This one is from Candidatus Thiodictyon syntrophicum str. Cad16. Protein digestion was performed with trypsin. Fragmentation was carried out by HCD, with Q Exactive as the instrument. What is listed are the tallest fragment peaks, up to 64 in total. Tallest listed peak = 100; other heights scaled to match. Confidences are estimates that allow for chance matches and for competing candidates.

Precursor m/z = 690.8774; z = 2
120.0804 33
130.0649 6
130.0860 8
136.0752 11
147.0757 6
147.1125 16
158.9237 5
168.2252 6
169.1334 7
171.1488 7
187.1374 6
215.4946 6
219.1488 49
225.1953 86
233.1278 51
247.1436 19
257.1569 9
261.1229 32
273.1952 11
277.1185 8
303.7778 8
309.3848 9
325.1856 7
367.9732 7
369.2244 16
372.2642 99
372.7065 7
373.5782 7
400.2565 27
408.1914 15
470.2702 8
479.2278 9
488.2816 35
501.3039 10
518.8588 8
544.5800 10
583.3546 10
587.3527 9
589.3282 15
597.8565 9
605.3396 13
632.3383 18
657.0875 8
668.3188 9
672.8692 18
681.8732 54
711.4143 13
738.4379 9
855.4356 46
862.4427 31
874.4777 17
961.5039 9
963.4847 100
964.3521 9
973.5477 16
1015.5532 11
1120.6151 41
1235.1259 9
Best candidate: PYFVYQITPPR (confidence 90%)
Theoretical neutral mass: 1379.7238 Da
Precursor error: +11.9 ppm
Matched intensity: 23%
From protein: Decarboxylase (THSYN_07325, A0A2K8U5C4)
Taxon: Candidatus Thiodictyon
Peak annotations:
120.0804 33 imm. F
130.0649 6 ?
130.0860 8 ?
136.0752 11 imm. Y
147.0757 6 ?
147.1125 16 ?
158.9237 5 ?
168.2252 6 ?
169.1334 7 ?
171.1488 7 ?
187.1374 6 ?
215.4946 6 ?
219.1488 49 ?
225.1953 86 ?
233.1278 51 a2
247.1436 19 ?
257.1569 9 ?
261.1229 32 b2
273.1952 11 ?
277.1185 8 ?
303.7778 8 ?
309.3848 9 ?
325.1856 7 ?
367.9732 7 ?
369.2244 16 y3
372.2642 99 ?
372.7065 7 ?
373.5782 7 ?
400.2565 27 ?
408.1914 15 b3
470.2702 8 y4
479.2278 9 ?
488.2816 35 ?
501.3039 10 ?
518.8588 8 ?
544.5800 10 ?
583.3546 10 y5
587.3527 9 ?
589.3282 15 ?
597.8565 9 ?
605.3396 13 ?
632.3383 18 ?
657.0875 8 ?
668.3188 9 ?
672.8692 18 ?
681.8732 54 ?
711.4143 13 y6
738.4379 9 ?
855.4356 46 ?
862.4427 31 ?
874.4777 17 y7
961.5039 9 ?
963.4847 100 ?
964.3521 9 ?
973.5477 16 y8
1015.5532 11 ?
1120.6151 41 y9
1235.1259 9 ?